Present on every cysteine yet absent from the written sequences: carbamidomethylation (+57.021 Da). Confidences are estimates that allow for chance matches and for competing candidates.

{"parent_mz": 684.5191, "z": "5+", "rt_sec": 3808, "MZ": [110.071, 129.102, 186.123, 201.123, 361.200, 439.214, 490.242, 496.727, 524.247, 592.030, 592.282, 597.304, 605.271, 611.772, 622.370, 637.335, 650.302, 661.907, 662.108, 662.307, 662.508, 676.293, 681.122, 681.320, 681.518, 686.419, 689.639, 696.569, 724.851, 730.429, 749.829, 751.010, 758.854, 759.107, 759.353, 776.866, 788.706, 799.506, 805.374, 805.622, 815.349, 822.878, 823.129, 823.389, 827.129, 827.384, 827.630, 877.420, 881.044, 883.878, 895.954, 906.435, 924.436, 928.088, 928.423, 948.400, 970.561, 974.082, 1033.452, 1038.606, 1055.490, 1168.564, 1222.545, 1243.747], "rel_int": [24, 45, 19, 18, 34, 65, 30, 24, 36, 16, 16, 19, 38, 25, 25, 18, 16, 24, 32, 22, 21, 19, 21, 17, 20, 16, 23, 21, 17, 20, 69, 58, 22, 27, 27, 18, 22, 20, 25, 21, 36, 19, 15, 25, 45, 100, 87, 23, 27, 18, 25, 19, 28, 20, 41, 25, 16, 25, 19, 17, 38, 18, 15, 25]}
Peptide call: ISDAHLADTMIGKAVEHMFETEDGSKDEWR
Posterior probability: 99%
Theoretical neutral mass: 3417.5606 Da | Error: -0.4 ppm | Intensity explained: 56% | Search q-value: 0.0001 | Taxon: Homo sapiens | Observed mass: 3417.559 Da | Order not shown by the fragments: D3-H5, A7-D8, G12-K13, A14-V15, T21-E22, G24-K26, W29-R30
Fragment ions: 110.071 H immonium, 186.123 internal GK, 201.123 b(2), 361.200 y(2), 439.214 y(7)++, 490.242 y(3), 496.727 y(8)++, 524.247 b(5), 597.304 b(17)+++, 605.271 y(4), 611.772 y(10)++, 637.335 b(6), 661.907 y(29)^5, 662.108 y(29)^5 M+1, 662.307 y(29)^5 M+2, 662.508 y(29)^5 M+3, 676.293 y(11)++, 681.122 precursor-NH3^5, 681.320 precursor-NH3^5 M+1, 681.518 precursor-NH3^5 M+2, 749.829 y(12)++, 751.010 y(19)+++, 788.706 y(20)+++, 815.349 y(13)++, 823.389 b(8), 877.420 y(7), 883.878 y(14)++, 906.435 b(9)-H2O, 924.436 b(9), 928.088 y(24)+++, 928.423 y(24)+++ M+1, 948.400 y(15)++, 1033.452 y(17)++, 1055.490 b(10), 1168.564 b(11), 1222.545 y(10)

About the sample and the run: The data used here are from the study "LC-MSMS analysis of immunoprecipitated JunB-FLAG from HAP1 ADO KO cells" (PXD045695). Sample organism: Homo sapiens. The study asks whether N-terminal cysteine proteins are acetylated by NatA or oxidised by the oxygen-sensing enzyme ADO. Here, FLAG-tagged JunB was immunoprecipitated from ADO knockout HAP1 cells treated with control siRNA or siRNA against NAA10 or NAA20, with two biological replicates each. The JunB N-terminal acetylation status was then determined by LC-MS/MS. Experimental condition: strain: HAP1; material: cells; genotype: ADO knockout, transfected with JUNB-FLAG plasmid; health: chronic myelogenous leukemia derived cell line; treatment: non-targeting control siRNA; dose: 25 nM siRNA; medium: IMDM; extract: JUNB-FLAG immunoprecipitation (Flag-Trap), Arg-C digest. Acquired on Orbitrap Eclipse with HCD.